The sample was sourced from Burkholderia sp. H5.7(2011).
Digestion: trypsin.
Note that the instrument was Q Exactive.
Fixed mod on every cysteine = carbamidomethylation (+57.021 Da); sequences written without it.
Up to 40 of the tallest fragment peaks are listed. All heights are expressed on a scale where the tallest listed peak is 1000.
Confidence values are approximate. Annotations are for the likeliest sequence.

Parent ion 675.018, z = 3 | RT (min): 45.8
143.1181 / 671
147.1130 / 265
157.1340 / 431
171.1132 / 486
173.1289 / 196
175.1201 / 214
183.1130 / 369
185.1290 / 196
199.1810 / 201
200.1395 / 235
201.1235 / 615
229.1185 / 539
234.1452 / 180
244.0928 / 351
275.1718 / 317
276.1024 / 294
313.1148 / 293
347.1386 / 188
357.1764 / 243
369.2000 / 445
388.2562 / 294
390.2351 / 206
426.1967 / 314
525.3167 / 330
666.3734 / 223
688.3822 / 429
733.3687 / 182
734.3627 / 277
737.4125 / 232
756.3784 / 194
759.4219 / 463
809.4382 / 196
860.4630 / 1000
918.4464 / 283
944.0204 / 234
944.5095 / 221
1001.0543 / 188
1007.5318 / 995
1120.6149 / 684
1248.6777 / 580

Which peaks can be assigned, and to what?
{"y1 +K": 147.1130, "y3 +GA": 275.1718, "y4 +L": 388.2562, "y5 +H": 525.3167, "y6 +Y": 688.3822, "y7 +A": 759.4219, "y8 +T": 860.4630, "y9 +F": 1007.5318, "y10 +L": 1120.6149, "y12 +GA": 1248.6777, "b2 +ID": 229.1185, "b3 +Q": 357.1764, "y2-H2O": 200.1395, "b4-H2O": 426.1967, "a2": 201.1235, "internal-LG-CO": 143.1181, "internal-IA-CO": 157.1340, "internal-LG": 171.1132, "internal-IA": 185.1290, "internal-DQ": 244.0928, "internal-AM[+15.9949]G": 276.1024, "internal-AM[+15.9949]GA": 347.1386}

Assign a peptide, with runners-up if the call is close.
IDQSIAM[+15.9949]GALFTAYHLGAK (very high, 99%)

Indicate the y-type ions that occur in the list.
y1, y3, y4, y5, y6, y7, y8, y9, y10 and y12.

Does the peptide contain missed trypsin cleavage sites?
Missed sites: 0.